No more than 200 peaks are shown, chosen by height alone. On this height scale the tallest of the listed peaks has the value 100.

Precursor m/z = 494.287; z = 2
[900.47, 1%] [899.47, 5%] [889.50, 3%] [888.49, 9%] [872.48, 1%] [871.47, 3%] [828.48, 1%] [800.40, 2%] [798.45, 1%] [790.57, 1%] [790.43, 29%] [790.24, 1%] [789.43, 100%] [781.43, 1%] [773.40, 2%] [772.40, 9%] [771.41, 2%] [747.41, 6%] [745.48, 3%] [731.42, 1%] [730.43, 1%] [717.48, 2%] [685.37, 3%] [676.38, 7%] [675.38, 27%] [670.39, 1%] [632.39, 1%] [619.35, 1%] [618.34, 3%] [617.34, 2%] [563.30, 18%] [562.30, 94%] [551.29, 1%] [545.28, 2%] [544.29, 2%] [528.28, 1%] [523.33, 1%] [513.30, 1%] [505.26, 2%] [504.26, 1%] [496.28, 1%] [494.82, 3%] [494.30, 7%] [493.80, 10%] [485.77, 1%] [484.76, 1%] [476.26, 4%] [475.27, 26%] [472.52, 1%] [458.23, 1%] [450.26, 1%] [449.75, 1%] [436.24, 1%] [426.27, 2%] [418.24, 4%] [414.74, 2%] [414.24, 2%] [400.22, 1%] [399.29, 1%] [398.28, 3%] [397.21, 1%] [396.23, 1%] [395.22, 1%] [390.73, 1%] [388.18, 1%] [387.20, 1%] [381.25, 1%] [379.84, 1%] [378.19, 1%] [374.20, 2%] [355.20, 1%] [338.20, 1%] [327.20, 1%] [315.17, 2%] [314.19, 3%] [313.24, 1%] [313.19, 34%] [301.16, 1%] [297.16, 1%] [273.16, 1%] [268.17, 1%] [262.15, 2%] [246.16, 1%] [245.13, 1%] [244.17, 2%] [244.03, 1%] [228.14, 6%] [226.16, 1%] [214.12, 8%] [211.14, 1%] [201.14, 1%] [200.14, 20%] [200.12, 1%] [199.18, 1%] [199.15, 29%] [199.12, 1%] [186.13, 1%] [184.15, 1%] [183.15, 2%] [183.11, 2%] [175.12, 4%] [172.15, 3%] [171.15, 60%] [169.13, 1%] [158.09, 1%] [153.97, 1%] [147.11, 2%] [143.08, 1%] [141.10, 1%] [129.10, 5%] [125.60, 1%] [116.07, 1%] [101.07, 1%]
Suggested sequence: VVNISGGVSR (prob. 0.99)
Modifications: none; Chemical formula: C41H74N14O14; Theoretical neutral mass: 986.5509 Da; Explained intensity: 83%; Cleavages seen: 8 of 9; Observed mass: 986.559 Da
Explained peaks: y1-NH3+ (158.09) | a2+ (171.15) | a2+ 13C (172.15) | y1+ (175.12) | internal VN-CO (186.13) | b2+ (199.15) | internal NI-CO (200.14) | internal NI-CO 13C (201.14) | internal VN (214.12) | internal NI (228.14) | y2-NH3+ (245.13) | y2+ (262.15) | b3+ (313.19) | b3+ 13C (314.19) | internal NIS (315.17) | internal VNI (327.20) | y7++ (338.20) | y8++ (395.22) | a4+ (398.28) | internal VNIS (414.24) | y4+ (418.24) | b4+ (426.27) | y9-NH3++ (436.24) | y5-NH3+ (458.23) | y5+ (475.27) | y5+ 13C (476.26) | parent-NH3++ (485.77) | b5-NH3+ (496.28) | y6-H2O+ (544.29) | y6-NH3+ (545.28) | y6+ (562.30) | y6+ 13C (563.30) | y7+ (675.38) | y7+ 13C (676.38) | y8-H2O+ (771.41) | y8-NH3+ (772.40) | y8-NH3+ 13C (773.40) | y8+ (789.43) | y8+ 13C (790.43) | y9-NH3+ (871.47) | y9+ (888.49) | y9+ 13C (889.50)

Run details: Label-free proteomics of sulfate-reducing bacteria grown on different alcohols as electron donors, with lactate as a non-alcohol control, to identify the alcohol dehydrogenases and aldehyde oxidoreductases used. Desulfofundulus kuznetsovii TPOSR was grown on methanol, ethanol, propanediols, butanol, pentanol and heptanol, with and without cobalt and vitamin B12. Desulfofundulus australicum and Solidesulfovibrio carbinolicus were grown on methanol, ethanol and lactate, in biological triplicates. Mid-exponential cells pelleted, sonicated, reduced (DTT), urea-denatured, acrylamide-alkylated, protein aggregation capture on magnetic beads, on-bead trypsin digestion, C8 cleanup; label-free nLC-MS/MS on Orbitrap Exploris 480. Experimental condition: material: cells; genotype: wild type; treatment: electron donor: ethanol; dose: 20 mM; medium: sulfate basal medium with cobalt and vitamin B12; time: mid-exponential phase. The digestion used trypsin. The instrument was Orbitrap Exploris 480, and the fragmentation method was HCD.